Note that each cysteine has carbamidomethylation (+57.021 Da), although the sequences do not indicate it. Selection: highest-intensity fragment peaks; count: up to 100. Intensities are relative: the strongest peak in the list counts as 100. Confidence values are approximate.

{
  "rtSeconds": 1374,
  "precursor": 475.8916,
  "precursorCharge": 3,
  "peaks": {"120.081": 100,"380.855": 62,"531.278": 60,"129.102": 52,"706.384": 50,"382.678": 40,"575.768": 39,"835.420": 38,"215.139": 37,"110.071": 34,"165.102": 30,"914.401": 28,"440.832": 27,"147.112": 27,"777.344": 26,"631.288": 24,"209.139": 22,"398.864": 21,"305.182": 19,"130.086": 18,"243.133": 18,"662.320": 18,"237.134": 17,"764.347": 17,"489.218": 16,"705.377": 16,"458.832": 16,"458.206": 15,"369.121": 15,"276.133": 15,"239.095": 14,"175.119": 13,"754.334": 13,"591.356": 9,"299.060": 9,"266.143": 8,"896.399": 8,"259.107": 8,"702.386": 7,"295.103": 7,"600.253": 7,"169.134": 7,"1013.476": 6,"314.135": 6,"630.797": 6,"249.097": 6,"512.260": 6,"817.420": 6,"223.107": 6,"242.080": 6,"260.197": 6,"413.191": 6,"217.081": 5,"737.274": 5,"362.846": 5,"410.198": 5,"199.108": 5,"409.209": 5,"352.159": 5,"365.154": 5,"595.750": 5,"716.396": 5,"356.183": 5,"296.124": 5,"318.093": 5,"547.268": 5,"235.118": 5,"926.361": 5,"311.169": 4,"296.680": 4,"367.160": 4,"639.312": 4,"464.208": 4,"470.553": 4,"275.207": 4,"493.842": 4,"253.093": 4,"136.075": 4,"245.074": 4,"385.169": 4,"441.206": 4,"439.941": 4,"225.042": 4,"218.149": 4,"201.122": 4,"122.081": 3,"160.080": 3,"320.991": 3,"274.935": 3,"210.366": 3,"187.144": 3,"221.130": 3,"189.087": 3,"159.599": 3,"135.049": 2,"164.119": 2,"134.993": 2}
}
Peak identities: 147.112 y1, 218.149 y2, 305.182 y3, 531.278 y5, 266.143 y5²⁺, 662.320 y6, 777.344 y7, 914.401 y8, 1013.476 y9, 575.768 y10²⁺, 276.133 b2, 413.191 b3, 512.260 b4, 764.347 b6, 382.678 b6²⁺, 129.102 y1-H2O, 130.086 y1-NH3, 201.122 y2-NH3, 896.399 y8-H2O, 630.797 y11-H2O²⁺, 631.288 y11-NH3²⁺, 259.107 b2-NH3, 595.750 b10-H2O²⁺, 189.087 int ES-CO, 209.139 int HV-CO, 217.081 int ES, 237.134 int HV, 253.093 int HD, 296.124 int PES-H2O, 314.135 int PES, 352.159 int VHD, 385.169 int PESA, 489.218 int HVHD, 110.071 immonium H, 120.081 immonium F
Interpretation: FQHVHDMPESAK (99%)
PTMs: none
Matched intensity: 52%
Bond coverage: 9 of 11
Protein match: Rho GTPase-activating protein 19 (ARHGAP19, Q14CB8)
Measured neutral mass: 1424.653 Da

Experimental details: The biological material was derived from Homo sapiens. Fragmentation technique: HCD.